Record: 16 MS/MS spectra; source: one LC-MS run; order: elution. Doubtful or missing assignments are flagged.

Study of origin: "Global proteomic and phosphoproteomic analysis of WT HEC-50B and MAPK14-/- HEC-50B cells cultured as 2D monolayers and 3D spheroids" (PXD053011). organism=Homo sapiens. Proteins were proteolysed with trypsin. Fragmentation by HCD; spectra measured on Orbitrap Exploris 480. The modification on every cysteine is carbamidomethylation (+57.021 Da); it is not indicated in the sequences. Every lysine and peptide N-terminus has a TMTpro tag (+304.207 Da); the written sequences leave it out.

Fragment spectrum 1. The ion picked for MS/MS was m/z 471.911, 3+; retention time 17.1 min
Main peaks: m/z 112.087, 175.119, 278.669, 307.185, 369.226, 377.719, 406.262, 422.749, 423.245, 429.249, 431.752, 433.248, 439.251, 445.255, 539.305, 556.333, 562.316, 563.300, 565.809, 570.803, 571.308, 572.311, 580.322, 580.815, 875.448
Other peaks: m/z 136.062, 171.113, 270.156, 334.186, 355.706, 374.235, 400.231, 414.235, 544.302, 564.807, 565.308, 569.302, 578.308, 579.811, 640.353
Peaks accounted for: 175.119 [y1], 556.333 [y4], 278.669 [y4++], 377.719 [y6++], 406.262 [b1], 539.305 [y4-NH3], 270.156 [y4-NH3++], 640.353 [y5-NH3], 562.316 [b3-H3PO4], 439.251 [precursor-H3PO4+++], 580.322 [int. PTPQR], 112.087 [R-NH3 immonium]
Plausible peptides:
1. TSS(+79.97)PTPQRR [likely]
2. TS(+79.97)SPTPQRR [long shot]
The fragments leave the site open.

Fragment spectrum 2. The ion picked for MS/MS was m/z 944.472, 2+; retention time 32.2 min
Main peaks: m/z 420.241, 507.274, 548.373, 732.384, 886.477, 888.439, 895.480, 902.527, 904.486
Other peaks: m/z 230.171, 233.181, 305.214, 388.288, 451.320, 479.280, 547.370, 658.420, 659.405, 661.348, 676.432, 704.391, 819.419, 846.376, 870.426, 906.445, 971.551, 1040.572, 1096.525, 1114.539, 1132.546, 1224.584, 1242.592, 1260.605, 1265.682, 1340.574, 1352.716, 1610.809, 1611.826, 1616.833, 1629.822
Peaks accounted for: 451.320 [y1], 548.373 [y2], 676.432 [y3], 902.527 [y5], 420.241 [b1], 507.274 [b2], 661.348 [b4], 732.384 [b5], 819.419 [b6], 1340.574 [b10], 658.420 [y3-H2O], 659.405 [y3-NH3], 971.551 [y6-H3PO4], 888.439 [b7-H3PO4], 1114.539 [b9-H3PO4], 1242.592 [b10-H3PO4], 479.280 [a2], 704.391 [a5], 895.480 [precursor-H3PO4++], 305.214 [cleaved tag]
Plausible peptides:
1. DSPGASS(+79.97)PEQPK [near certain]

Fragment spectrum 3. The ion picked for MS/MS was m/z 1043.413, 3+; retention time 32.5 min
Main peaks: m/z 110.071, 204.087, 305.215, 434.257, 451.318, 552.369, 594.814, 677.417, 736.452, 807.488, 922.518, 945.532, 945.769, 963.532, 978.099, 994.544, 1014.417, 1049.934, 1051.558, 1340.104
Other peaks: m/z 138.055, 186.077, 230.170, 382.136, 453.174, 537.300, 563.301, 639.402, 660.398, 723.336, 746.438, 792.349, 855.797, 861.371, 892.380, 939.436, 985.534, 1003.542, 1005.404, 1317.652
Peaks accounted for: 451.318 [y1], 552.369 [y2], 639.402 [y3], 736.452 [y4], 807.488 [y5], 922.518 [y6], 1051.558 [y7], 594.814 [y8++], 1317.652 [y9], 434.257 [b1], 563.301 [b2], 723.336 [b3], 792.349 [b4-H3PO4], 382.136 [int. HED], 453.174 [int. HEDA], 110.071 [H immonium], 305.215 [cleaved tag]
Plausible peptides:
1. EECS(+79.97)S(+79.97)TES(+79.97)TQQEHEDAPSTK [long shot]
2. EECS(+79.97)S(+79.97)T(+79.97)ESTQQEHEDAPSTK [long shot]
3. EECS(+79.97)ST(+79.97)ES(+79.97)TQQEHEDAPSTK [long shot]
4. EECS(+79.97)S(+79.97)TEST(+79.97)QQEHEDAPSTK [long shot]
The fragments leave the site open.

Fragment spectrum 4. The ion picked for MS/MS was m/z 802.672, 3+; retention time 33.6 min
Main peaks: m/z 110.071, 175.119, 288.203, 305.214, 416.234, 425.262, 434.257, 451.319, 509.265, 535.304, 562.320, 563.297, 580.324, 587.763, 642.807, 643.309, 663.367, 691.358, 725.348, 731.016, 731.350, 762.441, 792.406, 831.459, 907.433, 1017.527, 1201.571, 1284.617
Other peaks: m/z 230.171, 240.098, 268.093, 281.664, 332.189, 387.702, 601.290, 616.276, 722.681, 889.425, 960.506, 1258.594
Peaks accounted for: 175.119 [y1], 288.203 [y2], 425.262 [y3], 562.320 [y4], 281.664 [y4++], 663.367 [y5], 332.189 [y5++], 762.441 [y6], 434.257 [b1], 563.297 [b2], 691.358 [b3], 792.406 [b4], 907.433 [b5], 831.459 [y7-H3PO4], 416.234 [y7-H3PO4++], 960.506 [y8-H3PO4], 1017.527 [y9-H3PO4], 509.265 [y9-H3PO4++], 889.425 [b5-H2O], 535.304 [a2], 110.071 [H immonium], 305.214 [cleaved tag]
Plausible peptides:
1. EEQTDTS(+79.97)DGES(+79.97)VTHHIR isolated at M+1 [likely]
2. EEQTDT(+79.97)SDGES(+79.97)VTHHIR isolated at M+1 [long shot]
The fragments leave the site open.

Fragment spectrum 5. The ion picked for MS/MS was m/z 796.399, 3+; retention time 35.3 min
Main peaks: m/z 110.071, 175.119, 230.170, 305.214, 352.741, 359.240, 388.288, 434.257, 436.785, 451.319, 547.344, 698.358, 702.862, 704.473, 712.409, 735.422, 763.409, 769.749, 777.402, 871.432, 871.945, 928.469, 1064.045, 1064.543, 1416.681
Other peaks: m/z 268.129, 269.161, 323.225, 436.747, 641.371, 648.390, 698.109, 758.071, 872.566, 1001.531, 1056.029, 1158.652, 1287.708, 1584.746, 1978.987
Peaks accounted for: 451.319 [y1], 704.473 [y3], 352.741 [y3++], 434.257 [b1], 547.344 [b2], 648.390 [b3], 735.422 [b4], 436.747 [b5++], 1001.531 [b6], 1416.681 [b11], 872.566 [y5-H3PO4], 436.785 [y5-H3PO4++], 1158.652 [y9-H3PO4], 1287.708 [y10-H3PO4], 777.402 [y12-H3PO4++], 871.432 [y14-H3PO4++], 1584.746 [b13-H3PO4], 763.409 [precursor-H3PO4+++], 110.071 [H immonium], 305.214 [cleaved tag]
Plausible peptides:
1. EITSHEEGGGDVS(+79.97)PRK isolated at M+1 [near certain]

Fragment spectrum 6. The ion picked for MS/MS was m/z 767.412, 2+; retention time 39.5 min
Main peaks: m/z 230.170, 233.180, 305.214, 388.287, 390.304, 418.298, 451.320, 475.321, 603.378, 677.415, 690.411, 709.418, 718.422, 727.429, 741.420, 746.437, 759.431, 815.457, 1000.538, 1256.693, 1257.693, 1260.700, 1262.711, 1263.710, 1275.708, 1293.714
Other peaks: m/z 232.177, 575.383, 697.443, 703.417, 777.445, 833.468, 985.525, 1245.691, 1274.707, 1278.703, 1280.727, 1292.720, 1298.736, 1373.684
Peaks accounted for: 451.320 [y1], 677.415 [y3], 418.298 [b1], 475.321 [b2], 603.378 [b3], 690.411 [b4], 746.437 [y4-H3PO4], 833.468 [y5-H3PO4], 759.431 [b5-H3PO4], 985.525 [b7-H3PO4], 390.304 [a1], 575.383 [a3], 718.422 [precursor-H3PO4++], 305.214 [cleaved tag]
Plausible peptides:
1. LGQSS(+79.97)PEK [near certain]

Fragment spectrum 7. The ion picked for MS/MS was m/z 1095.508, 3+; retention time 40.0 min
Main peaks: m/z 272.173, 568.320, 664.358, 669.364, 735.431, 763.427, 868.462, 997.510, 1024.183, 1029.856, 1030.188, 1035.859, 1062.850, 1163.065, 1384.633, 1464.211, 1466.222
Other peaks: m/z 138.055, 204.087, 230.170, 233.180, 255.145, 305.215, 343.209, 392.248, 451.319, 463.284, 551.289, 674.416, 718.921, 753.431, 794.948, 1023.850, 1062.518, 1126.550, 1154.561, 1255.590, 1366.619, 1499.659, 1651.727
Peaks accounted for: 272.173 [y2], 343.209 [y3], 568.320 [y5], 669.364 [y6], 868.462 [y8], 997.510 [y9], 1126.550 [y10], 1255.590 [y11], 1384.633 [y12], 1499.659 [y13], 392.248 [b1], 463.284 [b2], 664.358 [b4], 763.427 [b5], 718.921 [b9++], 255.145 [y2-NH3], 551.289 [y5-NH3], 1366.619 [y12-H2O], 753.431 [b10-H3PO4++], 735.431 [a5], 1062.518 [precursor-H3PO4+++], 674.416 [int. PSGK], 305.215 [cleaved tag], 1062.850 [precursor-H3PO4+++ 13C]
Plausible peptides:
1. SASNVPSGKS(+79.97)T(+79.97)DEEEEAQTPQAPR isolated at M+1 [likely]
2. SASNVPS(+79.97)GKST(+79.97)DEEEEAQTPQAPR isolated at M+1 [long shot]
3. SASNVPS(+79.97)GKS(+79.97)TDEEEEAQTPQAPR isolated at M+1 [long shot]
The fragments leave the site open.

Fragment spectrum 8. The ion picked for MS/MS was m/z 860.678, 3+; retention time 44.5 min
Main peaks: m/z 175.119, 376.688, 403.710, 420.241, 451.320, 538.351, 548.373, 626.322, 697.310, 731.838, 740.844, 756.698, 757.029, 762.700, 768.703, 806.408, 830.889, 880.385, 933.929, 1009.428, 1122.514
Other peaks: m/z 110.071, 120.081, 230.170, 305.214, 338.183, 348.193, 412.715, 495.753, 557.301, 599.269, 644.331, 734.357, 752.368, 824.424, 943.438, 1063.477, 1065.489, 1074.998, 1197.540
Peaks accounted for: 175.119 [y1], 338.183 [y2], 752.368 [y5], 376.688 [y5++], 420.241 [b1], 557.301 [b2], 644.331 [b3], 734.357 [y5-H2O], 599.269 [y9-H3PO4++], 626.322 [b3-H2O], 824.424 [b5-H3PO4], 412.715 [b5-H3PO4++], 110.071 [H immonium], 120.081 [F immonium], 305.214 [cleaved tag]
Plausible peptides:
1. DHSPT(+79.97)PS(+79.97)VFNS(+79.97)DEERYR [likely]
2. DHS(+79.97)PT(+79.97)PSVFNS(+79.97)DEERYR [long shot]
3. DHS(+79.97)PTPS(+79.97)VFNS(+79.97)DEERYR [long shot]
The fragments leave the site open.

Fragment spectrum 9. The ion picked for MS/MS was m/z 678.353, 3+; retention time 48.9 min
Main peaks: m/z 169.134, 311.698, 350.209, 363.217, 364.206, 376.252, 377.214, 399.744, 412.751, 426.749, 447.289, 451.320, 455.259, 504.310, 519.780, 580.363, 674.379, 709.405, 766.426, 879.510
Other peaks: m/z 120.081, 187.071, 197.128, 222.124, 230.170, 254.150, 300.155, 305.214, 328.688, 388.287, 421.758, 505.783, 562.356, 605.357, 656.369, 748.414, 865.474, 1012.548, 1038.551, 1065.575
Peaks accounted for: 451.320 [y1], 580.363 [y2], 709.405 [y3], 766.426 [y4], 879.510 [y5], 1065.575 [y7], 376.252 [b1], 447.289 [b2], 504.310 [b3], 605.357 [b4], 562.356 [y2-H2O], 748.414 [y4-H2O], 674.379 [b5-H3PO4], 169.134 [int. PV-CO], 187.071 [int. GE], 197.128 [int. PV], 254.150 [int. PVG], 300.155 [int. GEI], 305.214 [cleaved tag]
Plausible peptides:
1. AAGTS(+79.97)PVGEIGEEK [near certain]

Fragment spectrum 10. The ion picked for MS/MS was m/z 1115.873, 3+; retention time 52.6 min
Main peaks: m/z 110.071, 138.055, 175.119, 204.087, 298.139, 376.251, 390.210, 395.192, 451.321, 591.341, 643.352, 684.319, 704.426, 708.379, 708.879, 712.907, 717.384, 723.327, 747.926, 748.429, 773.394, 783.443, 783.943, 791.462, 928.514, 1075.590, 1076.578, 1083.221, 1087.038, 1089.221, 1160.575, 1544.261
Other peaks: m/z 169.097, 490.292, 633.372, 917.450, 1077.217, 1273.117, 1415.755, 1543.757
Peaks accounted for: 175.119 [y1], 390.210 [y3], 643.352 [y6], 376.251 [b1], 490.292 [b2], 591.341 [b3], 704.426 [b4], 791.462 [b5], 928.514 [b6], 1075.590 [b7], 1415.755 [y14-H3PO4], 708.379 [y14-H3PO4++], 1087.038 [y20-H3PO4++], 1160.575 [y21-H3PO4++], 1083.221 [precursor-H3PO4+++], 169.097 [int. PA], 110.071 [H immonium], 708.879 [y14-H3PO4++ 13C]
Plausible peptides:
1. ANTLSHFPIECQ(+0.98)EPPQPARGS(+79.97)PGVSQR [likely]
2. ANTLSHFPIECQEPPQPARGS(+79.97)PGVSQR isolated at M+1 [long shot]
3. ANTLSHFPIECQEPPQ(+0.98)PARGS(+79.97)PGVSQR [long shot]
Either deamidation, or the instrument picked a heavier isotope.

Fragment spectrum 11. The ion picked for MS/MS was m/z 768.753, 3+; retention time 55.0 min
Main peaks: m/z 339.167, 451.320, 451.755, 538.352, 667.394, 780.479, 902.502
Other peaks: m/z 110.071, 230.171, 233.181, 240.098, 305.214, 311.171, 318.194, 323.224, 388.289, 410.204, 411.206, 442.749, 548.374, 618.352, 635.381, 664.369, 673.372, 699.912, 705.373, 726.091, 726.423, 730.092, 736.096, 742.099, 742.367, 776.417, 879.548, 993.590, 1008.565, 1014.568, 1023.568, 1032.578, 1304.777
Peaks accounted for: 451.320 [y1], 538.352 [y2], 667.394 [y3], 780.479 [y4], 879.548 [y5], 993.590 [y6], 1304.777 [y9], 635.381 [b3], 318.194 [b3++], 618.352 [b3-NH3], 902.502 [b6-H3PO4], 451.755 [b6-H3PO4++], 664.369 [b10-H3PO4++], 736.096 [precursor-H3PO4+++], 305.214 [cleaved tag]
Plausible peptides:
1. SSRPST(+79.97)PTINVLESK [likely]
2. SSRPS(+79.97)TPTINVLESK [long shot]
The fragments leave the site open.

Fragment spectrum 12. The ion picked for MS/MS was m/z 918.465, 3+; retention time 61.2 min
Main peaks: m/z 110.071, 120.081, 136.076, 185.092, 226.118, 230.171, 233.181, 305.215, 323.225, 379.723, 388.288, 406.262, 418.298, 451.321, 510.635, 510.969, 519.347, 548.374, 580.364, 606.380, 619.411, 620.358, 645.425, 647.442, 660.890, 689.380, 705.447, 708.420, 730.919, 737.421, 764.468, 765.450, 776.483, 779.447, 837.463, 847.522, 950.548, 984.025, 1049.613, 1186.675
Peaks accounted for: 451.321 [y1], 580.364 [y2], 708.420 [y3], 837.463 [y4], 950.548 [y5], 1049.613 [y6], 1186.675 [y7], 984.025 [y14++], 418.298 [b1], 620.358 [b3], 689.380 [b4-H3PO4], 110.071 [H immonium], 305.215 [cleaved tag]
Plausible peptides:
1. ISDS(+79.97)PPDTQEIHVIEQEK [near certain]

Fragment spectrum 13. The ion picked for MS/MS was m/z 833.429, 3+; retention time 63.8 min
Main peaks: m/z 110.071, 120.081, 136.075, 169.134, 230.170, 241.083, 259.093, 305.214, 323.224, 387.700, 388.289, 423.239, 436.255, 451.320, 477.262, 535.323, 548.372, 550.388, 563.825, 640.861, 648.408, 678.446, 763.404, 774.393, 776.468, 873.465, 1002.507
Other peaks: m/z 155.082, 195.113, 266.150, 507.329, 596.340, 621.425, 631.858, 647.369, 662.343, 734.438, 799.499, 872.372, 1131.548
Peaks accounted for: -
Plausible peptides: unidentified

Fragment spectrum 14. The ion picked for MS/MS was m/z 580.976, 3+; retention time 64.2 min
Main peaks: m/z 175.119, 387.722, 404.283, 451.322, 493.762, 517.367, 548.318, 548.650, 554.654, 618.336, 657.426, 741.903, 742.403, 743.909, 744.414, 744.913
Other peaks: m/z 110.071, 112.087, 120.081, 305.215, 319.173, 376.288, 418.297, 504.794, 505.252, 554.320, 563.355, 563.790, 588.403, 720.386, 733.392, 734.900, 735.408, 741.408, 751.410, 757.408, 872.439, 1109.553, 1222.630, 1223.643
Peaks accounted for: 175.119 [y1], 319.173 [y3], 505.252 [y4], 618.336 [y5], 387.722 [y6++], 493.762 [y8++], 404.283 [b1], 517.367 [b2], 588.403 [b3], 757.408 [y6-NH3], 872.439 [y7-NH3], 563.790 [y10-H3PO4++], 657.426 [b4-H3PO4], 376.288 [a1], 548.318 [precursor-H3PO4+++], 112.087 [R-NH3 immonium], 305.215 [cleaved tag]
Plausible peptides:
1. VLAS(+79.97)PDRLWGSR [near certain]

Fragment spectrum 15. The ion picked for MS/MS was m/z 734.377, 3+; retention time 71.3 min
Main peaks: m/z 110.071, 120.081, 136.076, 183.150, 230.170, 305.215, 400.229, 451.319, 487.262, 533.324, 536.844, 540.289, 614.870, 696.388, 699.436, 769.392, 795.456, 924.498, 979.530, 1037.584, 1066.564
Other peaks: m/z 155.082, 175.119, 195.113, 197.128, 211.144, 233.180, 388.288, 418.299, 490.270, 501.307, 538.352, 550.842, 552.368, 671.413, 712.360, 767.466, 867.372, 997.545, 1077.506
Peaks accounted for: 175.119 [y1], 400.229 [y3], 867.372 [y7], 1077.506 [y9], 418.299 [b1], 533.324 [b2], 696.388 [b3], 795.456 [b4], 924.498 [b5], 1037.584 [b6], 540.289 [y5-H3PO4], 769.392 [y7-H3PO4], 979.530 [y9-H3PO4], 490.270 [y9-H3PO4++], 1066.564 [y10-H3PO4], 767.466 [a4], 183.150 [int. PL-CO], 211.144 [int. PL], 136.076 [Y immonium], 305.215 [cleaved tag]
Plausible peptides:
1. LDYVELSPLTQAS(+79.97)PQR [likely]
2. LDYVELSPLT(+79.97)QASPQR [long shot]
The fragments leave the site open.

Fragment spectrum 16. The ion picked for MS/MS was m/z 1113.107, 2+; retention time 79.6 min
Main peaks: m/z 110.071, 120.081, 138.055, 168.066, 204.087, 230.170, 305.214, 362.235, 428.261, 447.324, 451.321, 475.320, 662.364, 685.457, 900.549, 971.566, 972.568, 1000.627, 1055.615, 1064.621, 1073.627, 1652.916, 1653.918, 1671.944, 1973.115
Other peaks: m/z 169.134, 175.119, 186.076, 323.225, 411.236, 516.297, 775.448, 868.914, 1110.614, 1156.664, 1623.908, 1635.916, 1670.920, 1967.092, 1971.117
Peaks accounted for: 175.119 [y1], 428.261 [y4], 662.364 [y6], 775.448 [y7], 971.566 [y9], 362.235 [b1], 475.320 [b2], 685.457 [b4], 900.549 [b7], 411.236 [y4-NH3], 447.324 [a2], 120.081 [F immonium], 305.214 [cleaved tag], 972.568 [y9 13C]
Plausible peptides:
1. GLPLGSAVSS(+79.97)PVLFSPVGR isolated at M+1 [likely]
2. GLPLGSAVS(+79.97)SPVLFSPVGR isolated at M+1 [long shot]
The fragments leave the site open.